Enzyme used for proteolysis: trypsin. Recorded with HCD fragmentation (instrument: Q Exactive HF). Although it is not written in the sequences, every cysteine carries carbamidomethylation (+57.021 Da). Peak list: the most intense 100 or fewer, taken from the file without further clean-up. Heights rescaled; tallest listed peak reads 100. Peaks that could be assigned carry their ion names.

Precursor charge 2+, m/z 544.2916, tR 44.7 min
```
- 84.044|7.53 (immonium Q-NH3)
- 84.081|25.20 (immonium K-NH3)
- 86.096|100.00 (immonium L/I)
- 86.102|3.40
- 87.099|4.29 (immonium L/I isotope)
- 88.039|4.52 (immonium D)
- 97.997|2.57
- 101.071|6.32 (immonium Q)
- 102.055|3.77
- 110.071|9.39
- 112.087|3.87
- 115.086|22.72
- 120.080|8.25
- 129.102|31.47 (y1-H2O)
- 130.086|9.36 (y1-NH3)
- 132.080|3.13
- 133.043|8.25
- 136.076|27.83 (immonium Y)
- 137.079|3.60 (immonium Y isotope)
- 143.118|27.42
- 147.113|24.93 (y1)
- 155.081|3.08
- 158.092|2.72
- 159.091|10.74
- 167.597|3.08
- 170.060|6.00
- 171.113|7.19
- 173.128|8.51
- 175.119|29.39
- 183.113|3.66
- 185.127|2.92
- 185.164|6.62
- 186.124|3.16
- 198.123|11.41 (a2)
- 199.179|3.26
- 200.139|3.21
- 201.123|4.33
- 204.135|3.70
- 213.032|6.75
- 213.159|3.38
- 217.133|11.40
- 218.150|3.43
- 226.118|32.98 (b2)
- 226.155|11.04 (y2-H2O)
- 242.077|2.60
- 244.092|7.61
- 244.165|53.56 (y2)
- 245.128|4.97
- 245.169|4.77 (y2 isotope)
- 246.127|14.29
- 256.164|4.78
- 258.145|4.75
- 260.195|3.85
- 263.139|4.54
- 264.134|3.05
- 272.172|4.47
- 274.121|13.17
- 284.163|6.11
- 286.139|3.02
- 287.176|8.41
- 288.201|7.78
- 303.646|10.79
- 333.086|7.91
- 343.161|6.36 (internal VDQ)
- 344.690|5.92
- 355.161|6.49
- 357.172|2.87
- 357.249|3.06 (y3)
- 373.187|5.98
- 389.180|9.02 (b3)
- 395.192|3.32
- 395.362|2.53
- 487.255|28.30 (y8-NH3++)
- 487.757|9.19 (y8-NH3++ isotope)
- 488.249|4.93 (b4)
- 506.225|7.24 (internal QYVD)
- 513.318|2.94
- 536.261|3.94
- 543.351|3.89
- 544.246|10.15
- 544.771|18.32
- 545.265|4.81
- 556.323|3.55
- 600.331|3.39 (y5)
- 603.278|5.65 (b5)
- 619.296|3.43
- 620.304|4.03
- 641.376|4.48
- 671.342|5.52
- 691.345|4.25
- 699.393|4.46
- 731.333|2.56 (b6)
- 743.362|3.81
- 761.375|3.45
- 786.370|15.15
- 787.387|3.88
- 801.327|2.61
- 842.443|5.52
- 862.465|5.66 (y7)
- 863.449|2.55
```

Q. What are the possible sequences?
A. PQYVDQIPK [99%]

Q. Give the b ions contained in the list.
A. b2, b3, b4, b5 and b6.

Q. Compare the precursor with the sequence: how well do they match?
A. The m/z calculates to 544.2928, so the error is -2.1 ppm.

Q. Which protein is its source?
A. ATP-binding cassette sub-family E member 1 (ABCE1, P61221, Homo sapiens), residues 170 to 178.

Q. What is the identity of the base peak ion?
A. m/z 86.096 corresponds to immonium L/I, i.e. the immonium ion of leucine or isoleucine.